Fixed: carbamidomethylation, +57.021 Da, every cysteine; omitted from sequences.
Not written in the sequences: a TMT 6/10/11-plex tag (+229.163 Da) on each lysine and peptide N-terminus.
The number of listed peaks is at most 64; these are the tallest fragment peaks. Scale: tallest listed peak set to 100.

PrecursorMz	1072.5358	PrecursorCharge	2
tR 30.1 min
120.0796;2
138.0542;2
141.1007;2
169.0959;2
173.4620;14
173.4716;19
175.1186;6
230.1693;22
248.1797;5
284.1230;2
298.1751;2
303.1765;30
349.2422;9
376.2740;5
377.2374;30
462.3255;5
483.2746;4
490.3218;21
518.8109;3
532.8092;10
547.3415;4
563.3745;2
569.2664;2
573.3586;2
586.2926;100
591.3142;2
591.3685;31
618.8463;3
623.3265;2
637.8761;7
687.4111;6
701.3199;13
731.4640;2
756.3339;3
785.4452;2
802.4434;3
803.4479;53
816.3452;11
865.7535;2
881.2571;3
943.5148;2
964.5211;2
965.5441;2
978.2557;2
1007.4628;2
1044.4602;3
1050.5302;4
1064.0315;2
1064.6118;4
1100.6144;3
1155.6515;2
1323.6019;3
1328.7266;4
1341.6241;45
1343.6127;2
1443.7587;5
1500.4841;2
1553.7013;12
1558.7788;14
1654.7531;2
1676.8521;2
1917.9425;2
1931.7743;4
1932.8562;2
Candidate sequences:
1. FITPDPSLLDDDPADAGR, probability 0.99
Explained intensity: 77%
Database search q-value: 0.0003
From protein: GPN-loop GTPase 3 (CTHT_0009250, G0S097)
Position in protein: 193-210
Order not fixed by the main ion series: P4-D5, P6-L8, L9-D10, P13-D15, A16-G17
Peak labels:
y1 175.1186
y3 303.1765
y6 586.2926
y7 701.3199
y8 816.3452
y10 1044.4602
y13 1341.6241
y15 1553.7013
y16 1654.7531
b1 377.2374
b2 490.3218
b3 591.3685
b5 803.4479
b8 1100.6144
b10 1328.7266
b11 1443.7587
b12 1558.7788
y6-NH3 569.2664
y13-H2O 1323.6019
b3-H2O 573.3586
a1 349.2422
a2 462.3255
a3 563.3745
parent-NH3++ 1064.0315
internal PA-CO 141.1007
internal PA 169.0959
internal DPA 284.1230
internal PSL 298.1751
imm(F) 120.0796
tag ion 230.1693

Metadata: Source organism: Thermochaetoides thermophila. Recorded for this sample: strain: CGMCC 3.17990; material: mycelium; medium: CCM medium; time: 3 days growth; temperature: 30, 50 and 55 °C mixed in one TMT set; fraction: 4. Proteins were subjected to digestion with trypsin. Spectra were acquired by HCD fragmentation; the instrument was Q Exactive Plus.